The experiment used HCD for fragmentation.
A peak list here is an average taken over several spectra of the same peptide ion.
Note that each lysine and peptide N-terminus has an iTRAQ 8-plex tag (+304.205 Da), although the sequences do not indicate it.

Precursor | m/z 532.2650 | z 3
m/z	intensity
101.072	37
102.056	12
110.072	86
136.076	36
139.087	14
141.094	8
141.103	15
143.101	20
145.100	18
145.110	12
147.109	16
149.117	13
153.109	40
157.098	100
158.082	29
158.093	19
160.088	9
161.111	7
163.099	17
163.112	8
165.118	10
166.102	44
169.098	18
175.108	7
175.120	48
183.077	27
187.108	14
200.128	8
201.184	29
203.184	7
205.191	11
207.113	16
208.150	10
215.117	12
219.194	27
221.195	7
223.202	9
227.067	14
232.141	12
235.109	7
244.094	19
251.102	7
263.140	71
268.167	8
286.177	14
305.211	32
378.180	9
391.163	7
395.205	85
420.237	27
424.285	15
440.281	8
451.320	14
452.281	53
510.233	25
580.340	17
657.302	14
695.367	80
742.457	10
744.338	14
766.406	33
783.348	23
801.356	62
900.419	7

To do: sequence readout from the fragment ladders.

Precursor neutral mass is 1593.773 Da (m/z 532.2650, charge state 3+).

Start at 19.018 (water plus a proton) and follow the y series from the C-terminus:
y1 175.120: +156.102 = R
y2 232.141: +57.021 = G
y3 395.205: +163.064 = Y
y4 510.233: +115.028 = D
y5 657.302: +147.069 = F
y6 744.338: +87.036 = S
y7 801.356: +57.018 = G
y8 900.419: +99.063 = V
Spacing between the final y ion and MH+: 694.36 = unidentified residues

b fragments, read from the N-terminus, starting with one proton (1.007):
b1 452.281: +451.274 = F with the terminal +304.21
b2 580.340: +128.059 = Q
b3 695.367: +115.027 = D

Calculated mass 1593.773 Da; matched peptide FQDVGSFDYGR.

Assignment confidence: very high
Labelled peaks: 101.072 = immonium Q, 136.076 = immonium Y, 158.093 = y1-NH3, 175.120 = y1, 215.117 = y2-NH3, 232.141 = y2, 305.211 = cleaved tag, 378.180 = y3-NH3, 395.205 = y3, 424.285 = a1, 452.281 = b1, 510.233 = y4, 580.340 = b2, 657.302 = y5, 695.367 = b3, 744.338 = y6, 783.348 = y7-H2O, 801.356 = y7, 900.419 = y8